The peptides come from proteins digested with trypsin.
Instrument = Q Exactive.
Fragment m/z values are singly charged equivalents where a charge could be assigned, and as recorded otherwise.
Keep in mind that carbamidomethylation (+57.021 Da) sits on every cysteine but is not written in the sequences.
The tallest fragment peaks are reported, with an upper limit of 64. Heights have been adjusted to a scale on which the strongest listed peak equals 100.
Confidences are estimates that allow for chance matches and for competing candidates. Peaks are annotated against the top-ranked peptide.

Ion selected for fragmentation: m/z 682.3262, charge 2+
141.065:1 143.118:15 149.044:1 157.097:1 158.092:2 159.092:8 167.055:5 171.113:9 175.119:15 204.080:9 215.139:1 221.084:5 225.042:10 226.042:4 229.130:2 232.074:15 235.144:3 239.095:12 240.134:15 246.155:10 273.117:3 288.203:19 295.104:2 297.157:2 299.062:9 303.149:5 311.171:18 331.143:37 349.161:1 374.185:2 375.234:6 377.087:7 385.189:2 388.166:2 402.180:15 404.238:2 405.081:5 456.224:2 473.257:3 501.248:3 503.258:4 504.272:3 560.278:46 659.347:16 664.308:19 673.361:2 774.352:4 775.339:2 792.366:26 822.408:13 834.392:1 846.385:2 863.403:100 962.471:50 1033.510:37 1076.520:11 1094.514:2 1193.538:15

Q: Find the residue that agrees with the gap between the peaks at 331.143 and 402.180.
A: Observed 71.037, residue mass 71.037, matched to alanine (A).

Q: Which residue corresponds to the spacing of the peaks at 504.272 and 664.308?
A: The spacing of 160.036 matches cysteine (C) with carbamidomethylation, whose residue mass is 160.031.

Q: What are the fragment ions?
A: y_7 = 863.403; y_8 = 962.471; b_3 = 331.143; y_9 = 1033.510; y_6 = 792.366; y_2 = 288.203; y_5 = 664.308; y_1 = 175.119; b_4 = 402.180; y_10 = 1193.538; int. CA = 232.074; a_2 = 143.118; b_2 = 171.113; int. CA-CO = 204.080; y_3 = 375.234; a_3 = 303.149; y_6-H2O = 774.352; y_4 = 504.272; b_5 = 501.248; a_5 = 473.257; y_1-NH3 = 158.092; a_4 = 374.185; y_7-NH3 = 846.385; y_6-NH3 = 775.339

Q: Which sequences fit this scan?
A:
1. GLCAVAQCESLR | 99%